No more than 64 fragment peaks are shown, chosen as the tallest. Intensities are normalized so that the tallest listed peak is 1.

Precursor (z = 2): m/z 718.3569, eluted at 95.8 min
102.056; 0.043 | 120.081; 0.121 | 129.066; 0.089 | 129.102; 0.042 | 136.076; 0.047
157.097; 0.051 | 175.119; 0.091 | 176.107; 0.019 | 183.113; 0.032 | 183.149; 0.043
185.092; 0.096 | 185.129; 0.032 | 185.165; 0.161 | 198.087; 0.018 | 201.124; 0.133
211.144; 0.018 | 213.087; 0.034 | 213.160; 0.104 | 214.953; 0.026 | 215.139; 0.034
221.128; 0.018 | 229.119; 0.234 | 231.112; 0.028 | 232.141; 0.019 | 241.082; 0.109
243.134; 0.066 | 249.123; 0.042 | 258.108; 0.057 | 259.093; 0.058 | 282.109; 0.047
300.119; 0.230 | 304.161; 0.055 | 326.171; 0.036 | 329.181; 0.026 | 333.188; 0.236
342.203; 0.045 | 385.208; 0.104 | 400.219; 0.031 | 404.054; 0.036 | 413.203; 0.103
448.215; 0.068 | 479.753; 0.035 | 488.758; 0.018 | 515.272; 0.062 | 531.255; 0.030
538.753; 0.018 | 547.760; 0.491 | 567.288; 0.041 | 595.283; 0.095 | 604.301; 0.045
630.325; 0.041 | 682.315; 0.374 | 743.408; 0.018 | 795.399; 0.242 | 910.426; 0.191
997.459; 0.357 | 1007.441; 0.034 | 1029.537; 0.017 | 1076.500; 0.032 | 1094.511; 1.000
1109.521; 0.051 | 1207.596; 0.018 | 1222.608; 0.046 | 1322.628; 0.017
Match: LDIPSDISFDTGR
How sure: secure
Formula: C62H98N16O23; Error: +0.1 ppm; Share of listed intensity explained: 72%; Bonds covered: 12 of 12; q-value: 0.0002; Neutral mass: 1434.699 Da
Matched peaks: 120.081 is imm(F); 157.097 is internal PS-CO; 175.119 is y1; 183.149 is internal IP-CO; 185.092 is internal PS; 201.124 is a2; 211.144 is internal IP; 229.119 is b2; 232.141 is y2; 282.109 is internal PSD-H2O; 300.119 is internal PSD; 326.171 is internal DIP; 333.188 is y3; 342.203 is b3; 413.203 is internal DIPS; 448.215 is y4; 538.753 is y10-H2O^2+; 547.760 is y10^2+; 595.283 is y5; 604.301 is y11^2+; 682.315 is y6; 795.399 is y7; 910.426 is y8; 997.459 is y9; 1076.500 is y10-H2O; 1094.511 is y10; 1207.596 is y11; 1322.628 is y12

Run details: The peptides result from digestion with trypsin. The instrument in this experiment was Q Exactive HF.